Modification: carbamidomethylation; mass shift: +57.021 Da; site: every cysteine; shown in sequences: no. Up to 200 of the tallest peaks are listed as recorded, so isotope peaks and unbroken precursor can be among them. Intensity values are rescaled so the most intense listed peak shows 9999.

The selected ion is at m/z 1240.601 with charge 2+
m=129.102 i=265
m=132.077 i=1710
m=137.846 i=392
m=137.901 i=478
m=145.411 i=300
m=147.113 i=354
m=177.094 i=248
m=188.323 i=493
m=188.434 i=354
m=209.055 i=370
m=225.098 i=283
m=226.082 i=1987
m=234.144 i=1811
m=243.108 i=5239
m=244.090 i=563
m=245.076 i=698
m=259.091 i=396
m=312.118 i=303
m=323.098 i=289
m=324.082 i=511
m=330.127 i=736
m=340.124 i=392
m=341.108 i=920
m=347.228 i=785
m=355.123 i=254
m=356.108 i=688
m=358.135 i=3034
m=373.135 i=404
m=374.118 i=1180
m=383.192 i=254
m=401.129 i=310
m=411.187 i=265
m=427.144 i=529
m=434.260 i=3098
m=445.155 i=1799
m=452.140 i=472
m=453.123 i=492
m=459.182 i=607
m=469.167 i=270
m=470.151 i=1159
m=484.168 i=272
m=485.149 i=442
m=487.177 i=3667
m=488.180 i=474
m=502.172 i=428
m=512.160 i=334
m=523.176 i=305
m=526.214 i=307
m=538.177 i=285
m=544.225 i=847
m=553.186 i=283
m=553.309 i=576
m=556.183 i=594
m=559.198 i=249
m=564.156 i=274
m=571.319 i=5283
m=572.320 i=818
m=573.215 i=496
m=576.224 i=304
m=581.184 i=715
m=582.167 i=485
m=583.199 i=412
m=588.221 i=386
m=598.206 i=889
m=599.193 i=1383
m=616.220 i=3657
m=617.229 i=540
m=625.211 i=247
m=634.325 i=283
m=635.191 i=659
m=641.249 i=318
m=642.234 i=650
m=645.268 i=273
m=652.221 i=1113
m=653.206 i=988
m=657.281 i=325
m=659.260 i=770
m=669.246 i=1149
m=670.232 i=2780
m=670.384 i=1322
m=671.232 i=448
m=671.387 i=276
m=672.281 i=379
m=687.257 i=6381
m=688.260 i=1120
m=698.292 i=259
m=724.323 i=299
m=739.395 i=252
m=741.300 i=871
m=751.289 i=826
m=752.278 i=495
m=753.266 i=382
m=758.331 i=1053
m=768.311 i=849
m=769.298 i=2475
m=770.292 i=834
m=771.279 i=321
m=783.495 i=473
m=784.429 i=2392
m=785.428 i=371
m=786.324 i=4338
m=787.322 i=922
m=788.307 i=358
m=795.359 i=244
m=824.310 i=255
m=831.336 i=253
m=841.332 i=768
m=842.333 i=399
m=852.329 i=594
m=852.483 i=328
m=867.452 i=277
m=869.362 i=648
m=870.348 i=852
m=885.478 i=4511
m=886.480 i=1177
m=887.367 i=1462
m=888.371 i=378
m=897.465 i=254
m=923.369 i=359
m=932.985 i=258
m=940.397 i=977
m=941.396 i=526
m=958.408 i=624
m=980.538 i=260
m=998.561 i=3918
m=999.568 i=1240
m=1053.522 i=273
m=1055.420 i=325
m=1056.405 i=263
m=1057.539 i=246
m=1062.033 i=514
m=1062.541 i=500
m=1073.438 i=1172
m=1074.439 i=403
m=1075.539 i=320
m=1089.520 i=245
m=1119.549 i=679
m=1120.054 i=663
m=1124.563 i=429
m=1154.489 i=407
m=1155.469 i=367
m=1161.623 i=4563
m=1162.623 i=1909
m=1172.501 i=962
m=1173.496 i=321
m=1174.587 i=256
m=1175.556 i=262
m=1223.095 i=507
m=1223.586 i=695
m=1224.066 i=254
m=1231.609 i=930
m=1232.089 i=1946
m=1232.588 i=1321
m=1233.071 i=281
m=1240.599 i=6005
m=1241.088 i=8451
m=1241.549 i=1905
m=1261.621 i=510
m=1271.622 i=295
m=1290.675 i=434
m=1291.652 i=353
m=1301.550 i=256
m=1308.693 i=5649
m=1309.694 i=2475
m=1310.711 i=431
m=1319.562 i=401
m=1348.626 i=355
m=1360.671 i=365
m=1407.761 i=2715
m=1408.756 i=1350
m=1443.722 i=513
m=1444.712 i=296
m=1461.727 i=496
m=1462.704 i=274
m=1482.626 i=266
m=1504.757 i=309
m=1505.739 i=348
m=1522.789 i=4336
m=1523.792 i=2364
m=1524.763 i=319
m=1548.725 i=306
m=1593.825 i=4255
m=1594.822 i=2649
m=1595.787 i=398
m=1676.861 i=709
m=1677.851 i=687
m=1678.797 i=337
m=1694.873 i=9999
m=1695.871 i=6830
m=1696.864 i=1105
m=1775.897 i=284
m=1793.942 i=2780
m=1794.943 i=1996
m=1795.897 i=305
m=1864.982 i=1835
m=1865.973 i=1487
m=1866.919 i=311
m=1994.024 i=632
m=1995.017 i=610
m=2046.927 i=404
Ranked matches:
1. NQDEEAVTADVFYLTNVHSISK | 99%
Formula: C108H166N28O39 | Theoretical neutral mass: 2479.1867 Da | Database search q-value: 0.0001 | Neutral mass: 2479.187 Da
Fragment assignments:
* 1694.873 = y15
* 1695.871 = y15 isotope
* 687.257 = b6
* 1240.599 = precursor^2
* 1308.693 = y11
* 571.319 = y5
* 243.108 = b2
* 1161.623 = y10
* 885.478 = y8
* 786.324 = b7
* 1522.789 = y13
* 1593.825 = y14
* 998.561 = y9
* 487.177 = b4
* 616.220 = b5
* 434.260 = y4
* 358.135 = b3
* 670.232 = b6-17
* 1793.942 = y16
* 1407.761 = y12
* 1594.822 = y14 isotope
* 769.298 = b7-17
* 1309.694 = y11 isotope
* 784.429 = y7
* 1523.792 = y13 isotope
* 1794.943 = y16 isotope
* 226.082 = b2-17
* 1232.089 = precursor-17^2
* 1162.623 = y10 isotope
* 1864.982 = y17
* 234.144 = y2
* 445.155 = DEEA internal
* 1865.973 = y17 isotope
* 887.367 = b8
* 599.193 = b5-17
* 1408.756 = y12 isotope
* 670.384 = y6
* 1232.588 = precursor-17^2 isotope
* 999.568 = y9 isotope
* 374.118 = DEE internal
* 886.480 = y8 isotope
* 1073.438 = b10
* 470.151 = b4-17
* 669.246 = b6-18
* 688.260 = b6 isotope
* 1696.864 = y15 2nd isotope
* 758.331 = a7
* 940.397 = b9-18
* 1172.501 = b11
* 787.322 = b7 isotope
* 341.108 = b3-17
* 598.206 = b5-18
* 870.348 = b8-17
* 768.311 = b7-18
* 572.320 = y5 isotope
* 347.228 = y3
* 659.260 = a6
* 330.127 = EEA internal
* 1676.861 = y15-18
* 245.076 = DE internal
* 356.108 = DEE-18 internal
* 1677.851 = y15-18 isotope
* 1119.549 = y20^2
* 1120.054 = y20^2 isotope
* 869.362 = b8-18
* 1994.024 = y18
* 958.408 = b9
* 1995.017 = y18 isotope
* 459.182 = a4
* 553.309 = y5-18
* 244.090 = QD internal
* 941.396 = b9-18 isotope
* 1062.033 = y19^2
* 1062.541 = y19^2 isotope
* 488.180 = b4 isotope
* 671.232 = b6-17 isotope
* 1290.675 = y11-18
* 1154.489 = b11-18
* 373.135 = QDE internal
* 2046.927 = b18
* 1074.439 = b10 isotope
* 1319.562 = b12
* 259.091 = EE internal
* 340.124 = b3-18
* 588.221 = a5
* 888.371 = b8 isotope
* 785.428 = y7 isotope
* 1155.469 = b11-17
* 147.113 = y1
* 1055.420 = b10-18
* 1173.496 = b11 isotope
* 312.118 = EEA-18 internal
* 225.098 = b2-18
* 671.387 = y6 isotope
* 1053.522 = y19-17^2
* 469.167 = b4-18
* 1482.626 = b13
* 129.102 = y1-18
* 1056.405 = b10-17
* 932.985 = y17^2
* 1301.550 = b12-18
* 897.465 = y16^2
* 355.123 = QDE-18 internal

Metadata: This one is from Marchantia polymorpha. Sample conditions: run type: fraction series; material: thallus with rhizoids; pooled conditions: Tak-1, Tak-2, Mpfer-1, Mpmri-1; extract: strong cation exchange fractionation; fraction: SCX fraction 7. Proteolytic enzyme: trypsin. Spectra were acquired by HCD fragmentation; the instrument was Q Exactive Plus.